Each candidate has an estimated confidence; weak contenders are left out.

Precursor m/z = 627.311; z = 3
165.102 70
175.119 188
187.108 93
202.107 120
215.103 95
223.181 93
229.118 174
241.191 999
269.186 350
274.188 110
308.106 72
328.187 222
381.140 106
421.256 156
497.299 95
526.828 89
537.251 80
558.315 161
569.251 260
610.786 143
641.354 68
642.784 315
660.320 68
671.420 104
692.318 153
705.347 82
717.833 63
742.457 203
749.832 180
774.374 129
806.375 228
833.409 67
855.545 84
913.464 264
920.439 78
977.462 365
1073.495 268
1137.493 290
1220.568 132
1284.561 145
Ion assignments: 241.191 [a2+] | 977.462 [y8+] | 269.186 [b2+] | 642.784 [y10++] | 1137.493 [y9+] | 1073.495 [y9-CH4SO+] | 913.464 [y8-CH4SO+] | 569.251 [y9++] | 806.375 [y13++] | 328.187 [int. LDV] | 175.119 [y1+] | 749.832 [y12++] | 229.118 [int. LD] | 558.315 [y4+] | 421.256 [y3+] | 692.318 [y11++] | 1284.561 [y10+] | 610.786 [y10-CH4SO++] | 1220.568 [y10-CH4SO+] | 774.374 [y13-CH4SO++] | 274.188 [y2+] | 215.103 [int. DV] | 497.299 [b4+] | 187.108 [int. DV-CO] | 705.347 [y5+] | 537.251 [y9-CH4SO++] | 920.439 [y7+] | 308.106 [int. FC(+57.02)] | 641.354 [y5-CH4SO+] | 660.320 [y11-CH4SO++] | 833.409 [y6+] | 717.833 [y12-CH4SO++]
Candidates, best first:
* (+42.01)-LILDVFC(+57.02)GSQM(+15.99)HFVR (75%)

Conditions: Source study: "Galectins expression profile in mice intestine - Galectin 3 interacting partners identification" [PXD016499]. The sample analysed here came from Mus musculus. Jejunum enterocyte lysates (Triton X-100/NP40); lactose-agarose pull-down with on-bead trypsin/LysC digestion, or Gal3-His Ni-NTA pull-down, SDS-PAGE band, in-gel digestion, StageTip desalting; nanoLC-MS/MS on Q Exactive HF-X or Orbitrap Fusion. The sample: strain: C57BL/6; material: jejunum enterocytes. The protein sample was treated with trypsin for digestion. Peptides were fragmented with HCD.